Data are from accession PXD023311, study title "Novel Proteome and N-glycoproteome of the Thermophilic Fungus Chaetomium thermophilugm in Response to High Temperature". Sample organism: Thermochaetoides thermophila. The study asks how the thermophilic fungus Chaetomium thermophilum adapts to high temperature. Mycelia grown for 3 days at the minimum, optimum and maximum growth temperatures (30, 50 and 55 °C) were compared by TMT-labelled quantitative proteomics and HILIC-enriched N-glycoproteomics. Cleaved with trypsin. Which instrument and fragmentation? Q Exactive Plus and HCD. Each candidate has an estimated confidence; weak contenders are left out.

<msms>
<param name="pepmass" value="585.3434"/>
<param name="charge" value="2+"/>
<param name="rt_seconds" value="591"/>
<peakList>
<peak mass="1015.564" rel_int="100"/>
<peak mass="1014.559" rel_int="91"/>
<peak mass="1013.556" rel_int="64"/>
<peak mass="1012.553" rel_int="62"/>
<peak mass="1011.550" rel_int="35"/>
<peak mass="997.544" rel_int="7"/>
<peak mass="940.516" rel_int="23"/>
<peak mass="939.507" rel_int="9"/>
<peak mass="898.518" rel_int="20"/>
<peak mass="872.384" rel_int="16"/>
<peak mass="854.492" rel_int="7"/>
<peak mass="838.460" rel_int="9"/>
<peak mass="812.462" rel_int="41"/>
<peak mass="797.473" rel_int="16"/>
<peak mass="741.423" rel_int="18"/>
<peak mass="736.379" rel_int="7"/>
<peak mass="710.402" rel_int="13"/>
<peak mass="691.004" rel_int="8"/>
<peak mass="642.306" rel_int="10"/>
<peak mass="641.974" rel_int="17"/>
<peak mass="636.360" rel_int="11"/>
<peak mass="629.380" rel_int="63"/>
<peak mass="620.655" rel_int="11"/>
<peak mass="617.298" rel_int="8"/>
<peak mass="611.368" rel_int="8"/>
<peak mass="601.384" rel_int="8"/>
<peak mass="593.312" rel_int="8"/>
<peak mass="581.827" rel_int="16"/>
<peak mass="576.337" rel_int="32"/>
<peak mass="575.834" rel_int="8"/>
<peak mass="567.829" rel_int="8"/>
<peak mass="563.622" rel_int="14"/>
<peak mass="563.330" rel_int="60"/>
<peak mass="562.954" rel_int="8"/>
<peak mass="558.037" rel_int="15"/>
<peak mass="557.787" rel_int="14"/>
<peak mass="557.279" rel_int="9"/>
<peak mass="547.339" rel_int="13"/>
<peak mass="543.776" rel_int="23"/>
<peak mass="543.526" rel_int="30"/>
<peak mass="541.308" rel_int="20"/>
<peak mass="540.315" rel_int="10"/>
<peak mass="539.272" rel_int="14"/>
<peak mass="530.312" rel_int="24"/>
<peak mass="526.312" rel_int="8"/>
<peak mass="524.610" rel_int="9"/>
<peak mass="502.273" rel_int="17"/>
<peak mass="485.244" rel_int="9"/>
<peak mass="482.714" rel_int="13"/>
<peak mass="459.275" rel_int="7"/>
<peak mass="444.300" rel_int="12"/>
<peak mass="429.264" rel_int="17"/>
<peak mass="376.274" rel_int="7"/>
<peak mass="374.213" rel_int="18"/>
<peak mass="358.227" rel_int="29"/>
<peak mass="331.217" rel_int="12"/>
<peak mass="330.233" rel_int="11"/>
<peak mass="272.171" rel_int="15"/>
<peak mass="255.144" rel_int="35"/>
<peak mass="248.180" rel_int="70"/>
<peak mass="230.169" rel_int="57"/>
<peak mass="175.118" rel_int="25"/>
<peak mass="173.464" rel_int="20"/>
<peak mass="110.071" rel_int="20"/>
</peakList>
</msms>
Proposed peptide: (+229.16)-QATVPATPR
Match confidence: very strong, 99%
PTMs: a TMT 6/10/11-plex tag on the N-terminus
Formula: C48[13C]4H89N14[15N]O15
Precursor error: -3.8 ppm
Explained intensity: 31%
Bond coverage: 7 of 8
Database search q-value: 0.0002
Protein match: Ctp-dependent diacylglycerol kinase-like protein (CTHT_0006610, G0RYG5)
Location: 7-15
Species: Chaetomium thermophilum
Neutral mass: 1168.672 Da
Order not shown by the fragments: P5-A6
Ion assignments:
* 175.12 = y1
* 230.17 = cleaved tag
* 255.14 = y2-NH3
* 272.17 = y2
* 330.23 = a1
* 358.23 = b1
* 429.26 = b2
* 530.31 = b3
* 541.31 = y5
* 576.34 = prec-H2O 2+
* 601.38 = a4
* 611.37 = b4-H2O
* 629.38 = b4
* 741.42 = y7
* 797.47 = b6
* 812.46 = y8
* 898.52 = b7